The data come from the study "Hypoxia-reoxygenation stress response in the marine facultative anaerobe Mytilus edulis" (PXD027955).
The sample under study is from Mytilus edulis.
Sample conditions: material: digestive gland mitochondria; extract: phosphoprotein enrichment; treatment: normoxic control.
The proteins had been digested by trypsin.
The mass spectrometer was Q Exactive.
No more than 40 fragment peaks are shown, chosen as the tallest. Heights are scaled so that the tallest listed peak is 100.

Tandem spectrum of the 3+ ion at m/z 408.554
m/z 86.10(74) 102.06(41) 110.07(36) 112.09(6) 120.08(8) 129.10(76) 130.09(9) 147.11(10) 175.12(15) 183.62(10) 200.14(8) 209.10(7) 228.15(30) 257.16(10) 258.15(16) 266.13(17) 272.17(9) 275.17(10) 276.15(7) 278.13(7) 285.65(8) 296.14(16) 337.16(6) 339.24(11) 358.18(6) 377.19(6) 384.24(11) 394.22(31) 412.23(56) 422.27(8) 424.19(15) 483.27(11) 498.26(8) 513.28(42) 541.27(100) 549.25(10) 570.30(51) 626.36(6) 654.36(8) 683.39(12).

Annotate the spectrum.
541.27 b5+
129.10 y1-H2O+
86.10 imm L/I
412.23 b4+
570.30 y5+
513.28 a5+
102.06 imm E
110.07 imm H
394.22 b4-H2O+
228.15 b2+
266.13 internal HQ
296.14 internal SAH
258.15 y2-NH3+
424.19 internal SAHQ
683.39 y6+
483.27 y4+
384.24 a4+
275.17 y2+
257.16 y2-H2O+
147.11 y1+
130.09 y1-NH3+
285.65 y5++
654.36 b6+
278.13 internal SAH-H2O
209.10 internal AH
337.16 internal AHQ
626.36 a6+
112.09 imm R-NH3

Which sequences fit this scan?
RAPSELSAHQK
Reliability: 99%

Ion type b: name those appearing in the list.
b2, b4, b5 and b6.

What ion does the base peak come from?
m/z 541.27 is identified as b5+, representing the first 5 residues (RAPSE), charge 1+.

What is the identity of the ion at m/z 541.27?
That's b5+ at m/z 541.27, in other words the first 5 residues (RAPSE), charge 1+.

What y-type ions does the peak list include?
y1, y2, y4, y5 and y6.